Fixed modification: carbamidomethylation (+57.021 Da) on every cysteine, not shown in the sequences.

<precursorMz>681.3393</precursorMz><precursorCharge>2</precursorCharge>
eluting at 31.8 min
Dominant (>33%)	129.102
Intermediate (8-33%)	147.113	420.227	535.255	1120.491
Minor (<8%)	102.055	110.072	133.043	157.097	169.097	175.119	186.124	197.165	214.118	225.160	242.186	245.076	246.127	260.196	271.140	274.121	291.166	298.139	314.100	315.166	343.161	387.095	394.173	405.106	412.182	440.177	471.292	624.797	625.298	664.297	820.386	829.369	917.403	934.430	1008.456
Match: LKGENGVEDCLK
Confidence: almost certain
Mods: only the fixed ones | Monoisotopic mass: 1360.6657 Da | Mass error: -1.2 ppm | Explained intensity: 84% | Cleavages seen: 9 of 11 | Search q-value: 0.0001 | Neutral mass: 1360.664 Da | Stretches of unproven order: G3-E4, G6-V7
Peak labels: y1 = 147.113; y2 = 260.196; y3 = 420.227; y4 = 535.255; y5 = 664.297; y7 = 820.386; y8 = 934.430; y10 = 1120.491; y11^2 = 624.797; b2 = 242.186; y1-H2O = 129.102; y8-NH3 = 917.403; b2-NH3 = 225.160; internal-NGV = 271.140; internal-KGE = 315.166; internal-EDC-H2O = 387.095; internal-EDC = 405.106; E immonium = 102.055; C(cam) immonium = 133.043

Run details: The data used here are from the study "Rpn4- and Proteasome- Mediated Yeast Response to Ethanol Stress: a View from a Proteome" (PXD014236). Origin (species): Saccharomyces cerevisiae. Sample details: medium: YPD. The digesting enzyme was trypsin. Instrument used: Q Exactive HF.